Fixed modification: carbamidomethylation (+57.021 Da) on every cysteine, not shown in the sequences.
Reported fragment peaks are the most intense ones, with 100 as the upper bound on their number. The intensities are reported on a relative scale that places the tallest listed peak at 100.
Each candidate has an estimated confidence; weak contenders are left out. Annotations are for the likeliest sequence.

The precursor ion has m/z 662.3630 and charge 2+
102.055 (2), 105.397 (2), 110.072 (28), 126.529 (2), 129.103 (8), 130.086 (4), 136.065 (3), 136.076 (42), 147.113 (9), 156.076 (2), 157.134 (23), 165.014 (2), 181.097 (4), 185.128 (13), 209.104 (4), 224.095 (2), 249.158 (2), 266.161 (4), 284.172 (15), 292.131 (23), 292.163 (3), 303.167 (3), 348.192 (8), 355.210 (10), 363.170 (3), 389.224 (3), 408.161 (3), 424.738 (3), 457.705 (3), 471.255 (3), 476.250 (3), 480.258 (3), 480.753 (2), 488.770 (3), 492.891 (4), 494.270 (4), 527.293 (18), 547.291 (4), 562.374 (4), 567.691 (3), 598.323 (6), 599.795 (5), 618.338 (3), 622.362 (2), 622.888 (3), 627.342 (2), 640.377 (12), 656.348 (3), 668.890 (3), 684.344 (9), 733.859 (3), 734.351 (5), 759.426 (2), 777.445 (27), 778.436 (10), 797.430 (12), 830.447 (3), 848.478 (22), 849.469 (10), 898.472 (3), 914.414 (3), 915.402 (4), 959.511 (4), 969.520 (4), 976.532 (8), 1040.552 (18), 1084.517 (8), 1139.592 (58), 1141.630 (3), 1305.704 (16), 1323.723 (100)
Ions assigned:
147.113 y1 +K
284.172 y2 +H
355.210 y3 +A
527.293 y5 +TA
640.377 y6 +L
777.445 y7 +H
389.224 y7++
848.478 y8 +A
424.738 y8++
976.532 y9 +Q
488.770 y9++
1139.592 y10 +Y
185.128 b2 +AL
348.192 b3 +Y
476.250 b4 +Q
547.291 b5 +A
684.344 b6 +H
797.430 b7 +L
898.472 b8 +T
969.520 b9 +A
1040.552 b10 +A
129.103 y1-H2O
130.086 y1-NH3
266.161 y2-H2O
622.362 y6-H2O
759.426 y7-H2O
959.511 y9-NH3
480.258 y9-NH3++
157.134 a2
656.348 a6
1323.723 precursor
209.104 internal-AH
292.131 internal-YQ
110.072 immonium H
136.076 immonium Y
Assignment: ALYQAHLTAAHK 0.99
Modifications: none | Theoretical neutral mass: 1322.7095 Da | Precursor error: +1.5 ppm | Share of listed intensity explained: 78% | Cleavages seen: 10 of 11 | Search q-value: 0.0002 | Source protein: GB1/RHD3-type G domain-containing protein (SEY1, A0A8S8ZF01) | Precursor neutral mass: 1322.711 Da

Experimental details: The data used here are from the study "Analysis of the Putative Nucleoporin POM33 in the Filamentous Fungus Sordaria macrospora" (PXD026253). The sample originates from Sordaria macrospora. Sample details: material: mycelium; medium: biomalt maize medium (BMM), liquid; time: 3 days growth; extract: anti-TagRFP-T pulldown, in-gel tryptic digest. The sample was digested using trypsin. Run on Q Exactive HF. The peak lists were processed by MaxQuant, which moves fragments of known charge to their 1+ m/z.